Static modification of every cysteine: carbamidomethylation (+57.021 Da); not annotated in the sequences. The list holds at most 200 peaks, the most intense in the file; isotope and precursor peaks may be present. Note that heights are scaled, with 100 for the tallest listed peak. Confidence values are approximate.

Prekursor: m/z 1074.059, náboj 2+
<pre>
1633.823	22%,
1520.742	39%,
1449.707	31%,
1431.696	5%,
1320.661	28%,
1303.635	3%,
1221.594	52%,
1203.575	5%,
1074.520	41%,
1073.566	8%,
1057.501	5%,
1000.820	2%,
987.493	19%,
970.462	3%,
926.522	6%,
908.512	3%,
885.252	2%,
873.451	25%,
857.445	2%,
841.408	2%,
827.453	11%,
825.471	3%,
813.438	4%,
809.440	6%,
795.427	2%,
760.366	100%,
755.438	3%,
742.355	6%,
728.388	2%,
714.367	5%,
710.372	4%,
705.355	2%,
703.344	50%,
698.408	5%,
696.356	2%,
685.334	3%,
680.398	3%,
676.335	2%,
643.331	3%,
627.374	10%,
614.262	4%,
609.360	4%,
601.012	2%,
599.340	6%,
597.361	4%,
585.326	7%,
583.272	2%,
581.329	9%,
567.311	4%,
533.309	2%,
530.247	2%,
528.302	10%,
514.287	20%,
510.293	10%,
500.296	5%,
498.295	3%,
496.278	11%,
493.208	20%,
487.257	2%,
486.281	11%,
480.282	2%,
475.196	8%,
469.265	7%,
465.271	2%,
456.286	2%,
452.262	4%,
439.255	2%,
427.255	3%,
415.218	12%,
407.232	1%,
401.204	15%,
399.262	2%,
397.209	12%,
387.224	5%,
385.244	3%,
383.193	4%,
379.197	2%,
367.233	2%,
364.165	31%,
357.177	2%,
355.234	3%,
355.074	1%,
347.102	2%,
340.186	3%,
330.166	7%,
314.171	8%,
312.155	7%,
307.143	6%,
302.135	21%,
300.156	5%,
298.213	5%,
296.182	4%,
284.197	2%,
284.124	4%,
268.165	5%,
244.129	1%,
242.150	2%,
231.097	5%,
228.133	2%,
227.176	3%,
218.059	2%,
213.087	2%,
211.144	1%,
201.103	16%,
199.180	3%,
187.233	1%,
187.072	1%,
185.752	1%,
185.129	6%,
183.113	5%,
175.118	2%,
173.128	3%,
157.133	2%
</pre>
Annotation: 760.366 y7, 1221.594 y11, 703.344 y6, 1520.742 y14, 1449.707 y13, 364.165 y3, 1320.661 y12, 873.451 y8, 1633.823 y15, 302.135 internal TEA, 514.287 b5, 493.208 y4, 987.493 y9, 401.204 b4, 415.218 internal TEAL, 397.209 internal GPLE, 496.278 b5-18, 827.453 b8, 627.374 b6, 314.171 internal EAL, 475.196 y4-18, 330.166 b3, 312.155 b3-18, 742.355 y7-18, 809.440 b8-18, 926.522 b9, 185.129 internal AL, 307.143 y2, 1431.696 y13-18, 298.213 internal ALL, 300.156 internal AEV, 183.113 b2-18, 698.408 b7, 1203.575 y11-18, 1057.501 y10-17, 268.165 internal IGP, 231.097 internal TE, 609.360 b6-18, 383.193 b4-18, 284.124 internal TEA-18, 685.334 y6-18, 1303.635 y12-17, 340.186 internal PLE, 680.398 b7-18, 227.176 internal LL, 427.255 internal EALL, 970.462 y9-17, 908.512 b9-18, 173.128 a2, 199.180 internal LL-28, 347.102 internal EGC, 213.087 internal TE-18, 228.133 internal NI, 218.059 internal GC, 157.133 internal AL-28, 187.072 internal EG, 211.144 internal PL
Plausible peptides:
- VTEALLAEVFSNIGPLEGCK [0.99]
Modified residues: only the fixed ones
Chemical formula: C95H155N23O31S
Intensity explained: 74%
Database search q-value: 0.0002
Protein match: RRM domain-containing protein (LOC112279194, A0A2K1L0S1)
Position in protein: 76-95
Residues the ladder does not order: V1-E3, F10-S11, P15-L16, C19-K20

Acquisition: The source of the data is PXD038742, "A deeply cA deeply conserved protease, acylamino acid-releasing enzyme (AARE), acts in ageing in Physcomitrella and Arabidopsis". Protonema extracts; anti-GFP (GFP-Trap) immunoprecipitation of Citrine-tagged AARE; SDS-PAGE band excision or on-bead trypsin digestion, C18 StageTips; nanoLC-MS/MS on Orbitrap Q Exactive Plus; Mascot and MaxQuant label-free quantification. Sample conditions: organism: Physcomitrella patens. Proteins were digested with trypsin.